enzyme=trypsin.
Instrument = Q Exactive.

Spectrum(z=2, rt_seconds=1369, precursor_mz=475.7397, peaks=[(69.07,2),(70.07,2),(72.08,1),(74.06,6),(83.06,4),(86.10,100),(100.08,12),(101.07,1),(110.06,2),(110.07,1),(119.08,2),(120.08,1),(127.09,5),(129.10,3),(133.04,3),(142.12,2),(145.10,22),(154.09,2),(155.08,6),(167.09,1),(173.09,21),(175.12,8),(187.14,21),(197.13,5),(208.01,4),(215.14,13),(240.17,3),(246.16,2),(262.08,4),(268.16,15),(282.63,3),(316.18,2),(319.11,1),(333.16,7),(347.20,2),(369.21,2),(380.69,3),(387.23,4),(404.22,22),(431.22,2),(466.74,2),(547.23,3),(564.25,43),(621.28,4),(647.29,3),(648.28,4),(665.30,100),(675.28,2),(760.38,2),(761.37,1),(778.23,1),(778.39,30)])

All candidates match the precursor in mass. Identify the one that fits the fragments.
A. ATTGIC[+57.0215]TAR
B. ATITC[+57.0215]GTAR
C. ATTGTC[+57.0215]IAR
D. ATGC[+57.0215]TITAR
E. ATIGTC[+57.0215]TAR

B.

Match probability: 0.99
Ions assigned: T immonium = 74.06, L/I immonium = 86.10, C(cam) immonium = 133.04, a2 = 145.10, b2-H2O = 155.08, b2 = 173.09, y1 = 175.12, internal TI-CO = 187.14, internal TI-H2O = 197.13, internal TI = 215.14, y2 = 246.16, internal TC[+57.0215] = 262.08, b3-H2O = 268.16, y5 2+ = 282.63, internal TIT = 316.18, internal TC[+57.0215]G = 319.11, y6 2+ = 333.16, y3 = 347.20, b4-H2O = 369.21, y7-H2O 2+ = 380.69, b4 = 387.23, y4 = 404.22, y8-H2O 2+ = 431.22, p-H2O 2+ = 466.74, y5-NH3 = 547.23, y5 = 564.25, y6-H2O = 647.29, y6 = 665.30, y7-H2O = 760.38, y7 = 778.39